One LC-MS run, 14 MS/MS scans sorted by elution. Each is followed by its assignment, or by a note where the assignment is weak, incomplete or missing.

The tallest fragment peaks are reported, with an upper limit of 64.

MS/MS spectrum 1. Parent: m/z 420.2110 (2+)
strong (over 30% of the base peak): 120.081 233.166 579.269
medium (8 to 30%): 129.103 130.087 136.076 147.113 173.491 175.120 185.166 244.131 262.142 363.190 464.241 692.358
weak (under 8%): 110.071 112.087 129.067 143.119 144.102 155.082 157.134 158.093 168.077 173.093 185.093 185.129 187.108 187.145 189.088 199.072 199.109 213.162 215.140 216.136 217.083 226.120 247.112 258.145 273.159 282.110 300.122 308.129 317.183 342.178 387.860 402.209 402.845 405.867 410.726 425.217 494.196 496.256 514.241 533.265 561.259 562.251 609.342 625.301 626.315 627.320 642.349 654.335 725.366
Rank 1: FIDTTS(fo)K
Estimated probability: 90%
Modifications: formylation on S6; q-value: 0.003
Assigned peaks: 120.081 [imm(F)], 129.103 [y1-H2O], 130.087 [y1-NH3], 147.113 [y1], 189.088 [internal-DT-CO], 199.072 [internal-DT-H2O], 217.083 [internal-DT], 233.166 [a2], 244.131 [y2-H2O], 262.142 [y2], 363.190 [y3], 464.241 [y4], 561.259 [y5-H2O], 562.251 [y5-NH3], 579.269 [y5], 692.358 [y6]

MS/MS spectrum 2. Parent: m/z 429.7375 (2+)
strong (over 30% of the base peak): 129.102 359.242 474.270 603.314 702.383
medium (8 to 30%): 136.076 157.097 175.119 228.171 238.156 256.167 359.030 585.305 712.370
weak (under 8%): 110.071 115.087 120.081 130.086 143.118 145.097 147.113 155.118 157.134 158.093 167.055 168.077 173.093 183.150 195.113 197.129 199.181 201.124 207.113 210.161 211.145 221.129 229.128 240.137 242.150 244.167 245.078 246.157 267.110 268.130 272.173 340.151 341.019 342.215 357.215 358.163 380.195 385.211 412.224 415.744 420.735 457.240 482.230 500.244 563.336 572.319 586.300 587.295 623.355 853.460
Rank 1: (fo)-KVEDLAR
Estimated probability: 70%
Other contenders: K(fo)VEDLAR, 20%
Source protein: ATP-dependent RNA helicase DDX18 (DDX18, Q9NVP1); Species: Homo sapiens
Assigned peaks (best match): 129.102 [a1], 157.097 [b1], 158.093 [y1-NH3], 175.119 [y1], 228.171 [a2], 229.128 [y2-NH3], 238.156 [b2-H2O], 245.078 [internal-ED], 246.157 [y2], 256.167 [b2], 340.151 [internal-EDL-H2O], 342.215 [y3-NH3], 357.215 [a3], 358.163 [internal-EDL], 359.242 [y3], 385.211 [b3], 420.735 [prec-H2O²⁺], 457.240 [y4-NH3], 474.270 [y4], 482.230 [b4-H2O], 500.244 [b4], 585.305 [y5-H2O], 603.314 [y5], 702.383 [y6]

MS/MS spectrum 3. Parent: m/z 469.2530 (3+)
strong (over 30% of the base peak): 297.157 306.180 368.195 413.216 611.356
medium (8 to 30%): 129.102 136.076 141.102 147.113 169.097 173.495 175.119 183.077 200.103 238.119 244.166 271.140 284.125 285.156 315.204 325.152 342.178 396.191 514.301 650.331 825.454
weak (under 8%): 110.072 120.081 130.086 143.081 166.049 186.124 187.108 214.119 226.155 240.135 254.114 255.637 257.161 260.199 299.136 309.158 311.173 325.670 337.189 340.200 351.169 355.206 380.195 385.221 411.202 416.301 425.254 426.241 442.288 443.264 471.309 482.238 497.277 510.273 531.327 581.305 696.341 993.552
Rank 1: AQAAAPAS(fo)VPAQAPK
Estimated probability: 85%
Modifications: formylation on S8; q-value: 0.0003; Source protein: Large ribosomal subunit protein eL29 (RPL29, P47914); Species: Homo sapiens
Assigned peaks: 129.102 [y1-H2O], 130.086 [y1-NH3], 141.102 [internal-AP-CO], 143.081 [internal-AA], 147.113 [y1], 169.097 [internal-AP], 183.077 [b2-NH3], 200.103 [b2], 214.119 [internal-AAA], 226.155 [y2-H2O], 240.135 [internal-AAP], 244.166 [y2], 254.114 [b3-NH3], 271.140 [b3], 284.125 [internal-PAS(fo)], 297.157 [internal-PAQ], 306.180 [y6²⁺], 311.173 [internal-AAAP], 315.204 [y3], 325.152 [b4-NH3], 342.178 [b4], 368.195 [internal-PAQA], 385.221 [a5], 396.191 [b5-NH3], 413.216 [b5], 425.254 [y4-H2O], 426.241 [y4-NH3], 443.264 [y4], 497.277 [y10²⁺], 510.273 [b6], 514.301 [y5], 581.305 [b7], 611.356 [y6], 696.341 [b8], 825.454 [y8], 993.552 [y10]

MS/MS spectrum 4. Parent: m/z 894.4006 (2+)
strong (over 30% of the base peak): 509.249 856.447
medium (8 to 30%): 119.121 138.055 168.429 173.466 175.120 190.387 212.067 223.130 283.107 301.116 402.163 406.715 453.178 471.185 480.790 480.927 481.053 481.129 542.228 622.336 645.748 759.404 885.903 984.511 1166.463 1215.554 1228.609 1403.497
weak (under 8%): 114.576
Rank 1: (fo)-NSATSADEQPHIGNYR
Estimated probability: 90%
Modifications: formylation on the N-terminus; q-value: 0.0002; Source protein: Serine/threonine-protein kinase MARK2 (MARK2, Q7KZI7); Species: Homo sapiens
Assigned peaks: 175.120 [y1], 212.067 [b2-H2O], 283.107 [b3-H2O], 301.116 [b3], 402.163 [b4], 471.185 [b5-H2O], 509.249 [y4], 542.228 [b6-H2O], 622.336 [y5], 759.404 [y6], 856.447 [y7], 885.903 [prec-NH3²⁺], 984.511 [y8], 1166.463 [b11]

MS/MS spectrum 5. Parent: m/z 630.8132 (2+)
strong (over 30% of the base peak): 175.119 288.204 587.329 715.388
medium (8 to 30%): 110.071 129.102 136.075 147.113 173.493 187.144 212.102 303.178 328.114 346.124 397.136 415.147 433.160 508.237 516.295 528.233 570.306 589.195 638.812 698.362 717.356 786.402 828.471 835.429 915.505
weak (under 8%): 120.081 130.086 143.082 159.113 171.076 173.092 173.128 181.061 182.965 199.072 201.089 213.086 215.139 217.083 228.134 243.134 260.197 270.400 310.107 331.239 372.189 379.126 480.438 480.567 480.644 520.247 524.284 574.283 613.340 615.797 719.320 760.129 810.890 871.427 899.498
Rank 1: (fo)-STESLQANVQR
Estimated probability: 85%
Modifications: formylation on the N-terminus; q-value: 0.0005; Source protein: Large ribosomal subunit protein eL13 (RPL13, P26373); Species: Homo sapiens
Assigned peaks: 175.119 [y1], 199.072 [b2-H2O], 217.083 [b2], 303.178 [y2], 328.114 [b3-H2O], 346.124 [b3], 415.147 [b4-H2O], 433.160 [b4], 516.295 [y4], 528.233 [b5-H2O], 570.306 [y5-NH3], 587.329 [y5], 698.362 [y6-NH3], 715.388 [y6], 828.471 [y7], 915.505 [y8]

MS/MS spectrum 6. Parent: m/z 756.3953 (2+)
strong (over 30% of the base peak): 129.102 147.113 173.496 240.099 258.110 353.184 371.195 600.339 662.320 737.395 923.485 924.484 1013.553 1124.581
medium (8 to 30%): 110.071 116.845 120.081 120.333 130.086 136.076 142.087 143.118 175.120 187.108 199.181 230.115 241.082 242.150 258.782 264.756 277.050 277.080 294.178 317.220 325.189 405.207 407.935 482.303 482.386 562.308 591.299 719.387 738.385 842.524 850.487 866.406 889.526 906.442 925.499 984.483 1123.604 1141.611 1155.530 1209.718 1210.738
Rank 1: (fo)-QTIQYIHPADAVK
Estimated probability: 90%
Modifications: formylation on the N-terminus; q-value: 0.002; Source protein: RNA cytidine acetyltransferase (NAT10, Q9H0A0); Species: Homo sapiens
Assigned peaks: 110.071 [imm(H)], 129.102 [y1-H2O], 130.086 [y1-NH3], 136.076 [imm(Y)], 147.113 [y1], 230.115 [a2], 240.099 [b2-H2O], 241.082 [b2-NH3], 242.150 [internal-IQ], 258.110 [b2], 317.220 [y3], 353.184 [b3-H2O], 371.195 [b3], 562.308 [y10-H2O²⁺], 600.339 [y6], 662.320 [b5], 719.387 [y7-H2O], 737.395 [y7], 850.487 [y8], 1013.553 [y9], 1123.604 [y10-H2O], 1124.581 [y10-NH3], 1141.611 [y10]

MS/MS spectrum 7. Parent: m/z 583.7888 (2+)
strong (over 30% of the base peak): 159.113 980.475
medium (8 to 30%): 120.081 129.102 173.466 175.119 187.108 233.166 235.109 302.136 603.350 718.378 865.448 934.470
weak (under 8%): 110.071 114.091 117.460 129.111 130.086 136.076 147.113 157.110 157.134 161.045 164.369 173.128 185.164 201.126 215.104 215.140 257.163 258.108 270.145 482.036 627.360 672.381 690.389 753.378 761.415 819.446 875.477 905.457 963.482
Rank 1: SVDFDS(fo)LTVR
Estimated probability: 65%
Other contenders: SVDFDSLT(fo)VR, 25%
Source protein: CD2-associated protein (CD2AP, Q9Y5K6); Species: Homo sapiens
Assigned peaks (best match): 120.081 [imm(F)], 157.110 [y1-H2O], 159.113 [a2], 173.128 [internal-TV-CO], 175.119 [y1], 187.108 [b2], 201.126 [internal-TV], 215.104 [internal-VD], 215.140 [internal-LT], 257.163 [y2-NH3], 302.136 [b3], 603.350 [y5], 718.378 [y6], 865.448 [y7], 980.475 [y8]

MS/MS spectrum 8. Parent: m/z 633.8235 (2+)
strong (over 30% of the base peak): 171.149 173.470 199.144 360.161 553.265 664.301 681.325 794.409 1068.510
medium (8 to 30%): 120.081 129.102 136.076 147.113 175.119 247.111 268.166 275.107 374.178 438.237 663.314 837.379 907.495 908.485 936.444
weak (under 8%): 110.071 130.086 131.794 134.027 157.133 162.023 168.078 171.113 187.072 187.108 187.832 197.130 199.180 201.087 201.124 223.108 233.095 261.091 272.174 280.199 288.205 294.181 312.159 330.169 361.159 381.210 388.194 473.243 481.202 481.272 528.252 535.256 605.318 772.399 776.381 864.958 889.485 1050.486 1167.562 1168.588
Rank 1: VVC(cm)LIQN(deam)GSFK
Estimated probability: 99%
Modifications: carboxymethylation on C3 and deamidation on N7; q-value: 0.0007; Source protein: Signal recognition particle subunit SRP72 (SRP72, O76094); Species: Homo sapiens
Assigned peaks: 120.081 [imm(F)], 129.102 [y1-H2O], 130.086 [y1-NH3], 147.113 [y1], 171.149 [a2], 199.144 [b2], 233.095 [internal-VC(cm)-CO], 247.111 [internal-C(cm)L-CO], 261.091 [internal-VC(cm)], 275.107 [internal-C(cm)L], 294.181 [y2], 360.161 [b3], 374.178 [internal-VC(cm)L], 381.210 [y3], 388.194 [internal-C(cm)LI], 438.237 [y4], 473.243 [b4], 535.256 [y5-H2O], 553.265 [y5], 663.314 [y6-H2O], 664.301 [y6-NH3], 681.325 [y6], 794.409 [y7], 889.485 [y8-H2O], 907.495 [y8], 1050.486 [y9-H2O], 1068.510 [y9], 1167.562 [y10]

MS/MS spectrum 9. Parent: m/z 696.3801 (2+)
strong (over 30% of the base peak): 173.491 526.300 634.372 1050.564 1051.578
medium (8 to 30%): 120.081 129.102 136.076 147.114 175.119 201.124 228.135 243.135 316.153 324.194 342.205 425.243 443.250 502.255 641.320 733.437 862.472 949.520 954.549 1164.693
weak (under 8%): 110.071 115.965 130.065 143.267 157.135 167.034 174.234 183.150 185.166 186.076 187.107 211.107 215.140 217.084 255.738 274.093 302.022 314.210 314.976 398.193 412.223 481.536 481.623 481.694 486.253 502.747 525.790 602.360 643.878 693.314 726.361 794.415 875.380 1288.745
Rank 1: (fo)-ITVTSEVPFSKR
Estimated probability: 85%
Modifications: formylation on the N-terminus; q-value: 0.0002; Source protein: Large ribosomal subunit protein eL22 (RPL22, P35268); Species: Homo sapiens
Assigned peaks: 120.081 [imm(F)], 175.119 [y1], 215.140 [a2], 243.135 [b2], 314.210 [a3], 316.153 [internal-SEV], 324.194 [b3-H2O], 342.205 [b3], 425.243 [b4-H2O], 443.250 [b4], 525.790 [y9²⁺], 634.372 [y5], 641.320 [b6-H2O], 733.437 [y6], 862.472 [y7], 949.520 [y8], 1050.564 [y9]

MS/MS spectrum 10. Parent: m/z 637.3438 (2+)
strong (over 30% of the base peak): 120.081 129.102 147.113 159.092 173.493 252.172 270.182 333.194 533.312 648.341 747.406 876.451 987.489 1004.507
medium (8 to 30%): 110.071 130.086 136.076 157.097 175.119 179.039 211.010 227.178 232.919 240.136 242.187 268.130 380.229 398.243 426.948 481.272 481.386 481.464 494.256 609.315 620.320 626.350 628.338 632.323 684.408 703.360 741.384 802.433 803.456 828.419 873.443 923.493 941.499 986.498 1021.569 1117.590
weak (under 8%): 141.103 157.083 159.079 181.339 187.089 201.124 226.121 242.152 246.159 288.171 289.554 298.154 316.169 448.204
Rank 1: (fo)-KLQEVDSLWK
Estimated probability: 90%
Modifications: formylation on the N-terminus; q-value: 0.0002; Source protein: Nucleolar protein 58 (NOP58, Q9Y2X3); Species: Homo sapiens
Assigned peaks: 129.102 [a1], 130.086 [y1-NH3], 147.113 [y1], 157.097 [b1], 159.092 [imm(W)], 201.124 [internal-SL], 242.152 [internal-LQ], 242.187 [a2], 252.172 [b2-H2O], 270.182 [b2], 316.169 [y2-NH3], 333.194 [y2], 380.229 [b3-H2O], 398.243 [b3], 533.312 [y4], 626.350 [b5], 628.338 [prec-H2O²⁺], 648.341 [y5], 741.384 [b6], 747.406 [y6], 828.419 [b7], 876.451 [y7], 923.493 [b8-H2O], 941.499 [b8], 986.498 [y8-H2O], 987.489 [y8-NH3], 1004.507 [y8], 1117.590 [y9]

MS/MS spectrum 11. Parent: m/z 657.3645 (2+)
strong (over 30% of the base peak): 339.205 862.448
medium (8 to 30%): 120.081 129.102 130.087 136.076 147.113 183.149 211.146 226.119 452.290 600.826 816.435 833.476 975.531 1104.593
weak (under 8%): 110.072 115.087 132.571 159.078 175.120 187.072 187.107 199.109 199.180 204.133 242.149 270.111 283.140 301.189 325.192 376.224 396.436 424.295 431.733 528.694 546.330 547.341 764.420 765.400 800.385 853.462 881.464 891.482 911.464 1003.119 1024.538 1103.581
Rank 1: LPQLPITNFS(fo)R
Estimated probability: 65%
Other contenders: LPQLPIT(fo)NFSR, 20%
Source protein: Filamin-A (FLNA, P21333); Species: Homo sapiens
Assigned peaks (best match): 120.081 [imm(F)], 175.120 [y1], 183.149 [a2], 211.146 [b2], 226.119 [internal-PQ], 339.205 [b3], 424.295 [a4], 452.290 [b4], 600.826 [y10²⁺], 765.400 [y6], 862.448 [y7], 975.531 [y8]

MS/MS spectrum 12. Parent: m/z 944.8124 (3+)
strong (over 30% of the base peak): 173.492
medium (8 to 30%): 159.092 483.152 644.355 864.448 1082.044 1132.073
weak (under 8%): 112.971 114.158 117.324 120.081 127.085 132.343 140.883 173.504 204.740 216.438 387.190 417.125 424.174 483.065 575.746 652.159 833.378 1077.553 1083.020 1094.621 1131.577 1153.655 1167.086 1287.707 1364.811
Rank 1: LSDALAVEDDQVAPVPLNVVETSSSVR with a sodium ion in place of a proton (+21.982 Da); the site is not settled
Estimated probability: 40%
Assigned peaks: 387.190 [b4], 644.355 [y12²⁺], 864.448 [y8], 1077.553 [y10], 1082.044 [y20²⁺], 1131.577 [y21²⁺], 1132.073 [y21²⁺ iso1], 1167.086 [y22²⁺], 1287.707 [y12]

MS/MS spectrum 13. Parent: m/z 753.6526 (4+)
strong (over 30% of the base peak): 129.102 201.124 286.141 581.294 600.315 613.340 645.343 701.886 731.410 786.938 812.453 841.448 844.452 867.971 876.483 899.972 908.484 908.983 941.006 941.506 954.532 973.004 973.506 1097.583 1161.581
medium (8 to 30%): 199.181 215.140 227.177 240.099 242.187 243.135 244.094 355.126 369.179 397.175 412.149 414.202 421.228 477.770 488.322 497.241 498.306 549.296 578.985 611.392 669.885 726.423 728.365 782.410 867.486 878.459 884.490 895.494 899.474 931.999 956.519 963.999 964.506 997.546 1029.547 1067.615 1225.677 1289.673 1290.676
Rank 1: GIDK(cm)QGALLLEQDGIIKPWM(ox)GGEISLR
Estimated probability: 70%
Assigned peaks: 199.181 [internal-LL-CO], 201.124 [internal-IS], 215.140 [internal-LE-CO], 227.177 [internal-LL], 242.187 [internal-IK], 243.135 [internal-LE], 244.094 [internal-QD], 286.141 [b3], 414.202 [internal-QDGI], 421.228 [b8²⁺], 477.770 [b9²⁺], 488.322 [y4], 549.296 [y10-CH4SO²⁺], 581.294 [y10²⁺], 613.340 [y11-CH4SO²⁺], 645.343 [y11²⁺], 669.885 [y12-CH4SO²⁺], 701.886 [y12²⁺], 728.365 [b7], 731.410 [y7], 786.938 [y14²⁺], 812.453 [y15-CH4SO²⁺], 841.448 [b8], 844.452 [y15²⁺], 876.483 [y16-CH4SO²⁺], 899.474 [y16-H2O²⁺], 899.972 [y16-NH3²⁺], 908.484 [y16²⁺], 908.983 [y16²⁺ iso1], 941.006 [y17-CH4SO²⁺], 941.506 [y17-CH4SO²⁺ iso1], 954.532 [b9], 963.999 [y17-H2O²⁺], 964.506 [y17-H2O²⁺ iso1], 973.004 [y17²⁺], 973.506 [y17²⁺ iso1], 997.546 [y18-CH4SO²⁺], 1029.547 [y18²⁺], 1067.615 [b10], 1097.583 [y10-CH4SO], 1161.581 [y10], 1225.677 [y11-CH4SO], 1289.673 [y11], 1290.676 [y11 iso1]

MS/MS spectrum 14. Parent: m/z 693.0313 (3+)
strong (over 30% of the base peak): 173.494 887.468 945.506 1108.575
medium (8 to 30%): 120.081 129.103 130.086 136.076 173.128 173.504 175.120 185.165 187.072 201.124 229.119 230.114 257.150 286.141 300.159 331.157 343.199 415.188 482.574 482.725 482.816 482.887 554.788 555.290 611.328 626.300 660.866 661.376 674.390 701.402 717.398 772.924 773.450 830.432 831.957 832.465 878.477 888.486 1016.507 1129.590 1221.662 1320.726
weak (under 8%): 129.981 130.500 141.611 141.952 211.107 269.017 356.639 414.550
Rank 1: (fo)-SLGETQLVLYGDVEELKR
Estimated probability: 75%
Other contenders: S(fo)LGETQLVLYGDVEELKR, 15%
Source protein: Cytoskeleton-associated protein 4 (CKAP4, Q07065); Species: Homo sapiens
Assigned peaks (best match): 136.076 [imm(Y)], 175.120 [y1], 187.072 [internal-GE], 201.124 [a2], 211.107 [b2-H2O], 229.119 [b2], 230.114 [internal-TQ], 286.141 [b3], 300.159 [internal-LGE], 343.199 [internal-TQL], 415.188 [b4], 554.788 [y9²⁺], 555.290 [y9²⁺ iso1], 611.328 [y10²⁺], 660.866 [y11²⁺], 674.390 [y5], 717.398 [y12²⁺], 772.924 [y13-NH3²⁺], 773.450 [y6], 831.957 [y14²⁺], 832.465 [y14²⁺ iso1], 887.468 [y15-H2O²⁺], 888.486 [y7], 945.506 [y8], 1108.575 [y9], 1221.662 [y10], 1320.726 [y11]

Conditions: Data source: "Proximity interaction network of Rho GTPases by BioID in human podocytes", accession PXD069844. Source organism: Homo sapiens. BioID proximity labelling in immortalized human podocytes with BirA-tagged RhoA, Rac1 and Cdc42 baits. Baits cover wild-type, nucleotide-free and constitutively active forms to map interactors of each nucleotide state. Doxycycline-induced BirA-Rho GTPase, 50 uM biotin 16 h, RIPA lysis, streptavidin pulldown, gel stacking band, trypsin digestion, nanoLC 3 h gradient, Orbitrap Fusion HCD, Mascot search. Recorded for this sample: material: immortalized podocytes, streptavidin pulldown; treatment: BioID bait Cdc42; genotype: wild type. The proteins underwent trypsin digestion. The instrument in this experiment was Orbitrap Fusion.